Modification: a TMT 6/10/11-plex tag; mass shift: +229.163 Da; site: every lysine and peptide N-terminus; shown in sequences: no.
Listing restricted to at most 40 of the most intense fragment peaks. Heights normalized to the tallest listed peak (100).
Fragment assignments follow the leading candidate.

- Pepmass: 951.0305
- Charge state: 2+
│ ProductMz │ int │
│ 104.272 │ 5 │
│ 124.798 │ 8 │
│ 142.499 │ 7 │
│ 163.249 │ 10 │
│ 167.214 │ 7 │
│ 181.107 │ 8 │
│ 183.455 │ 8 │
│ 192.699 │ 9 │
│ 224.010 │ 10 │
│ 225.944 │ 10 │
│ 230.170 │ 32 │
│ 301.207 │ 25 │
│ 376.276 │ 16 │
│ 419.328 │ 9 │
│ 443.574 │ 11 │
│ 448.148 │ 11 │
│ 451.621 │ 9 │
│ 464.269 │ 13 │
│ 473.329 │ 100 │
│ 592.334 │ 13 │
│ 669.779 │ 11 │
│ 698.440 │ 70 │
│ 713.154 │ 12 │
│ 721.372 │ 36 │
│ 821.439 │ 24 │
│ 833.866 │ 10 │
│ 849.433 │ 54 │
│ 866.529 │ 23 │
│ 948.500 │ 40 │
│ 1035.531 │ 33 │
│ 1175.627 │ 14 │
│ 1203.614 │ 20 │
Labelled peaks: cleaved tag (230.170), b1 (301.207), y1 (376.276), b2 (464.269), y2 (473.329), b3 (592.334), y5 (698.440), b4 (721.372), a5 (821.439), b5 (849.433), y7 (866.529), b6 (948.500), b7 (1035.531), a9 (1175.627), b9 (1203.614)
Assignment: AYQEQVSPAPGAPK
Confidence in the match: 99%
Mods: only the fixed ones | Molecular formula: C80[13C]8H139N19[15N]2O25 | Error: +0.2 ppm | Bonds covered: 10 of 13 | Source protein: Myocardin related transcription factor A (MRTFA, A0A8C0Q158) | Taxon: Canis lupus | Measured neutral mass: 1900.046 Da | Residues the ladder does not order: P8-A9, P10-A12

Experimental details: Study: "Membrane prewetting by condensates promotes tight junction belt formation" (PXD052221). The sample under study is from Canis lupus familiaris. Experimental condition: strain: MDCK-II. The digesting enzyme was trypsin. The peptides were measured on Orbitrap Fusion Lumos.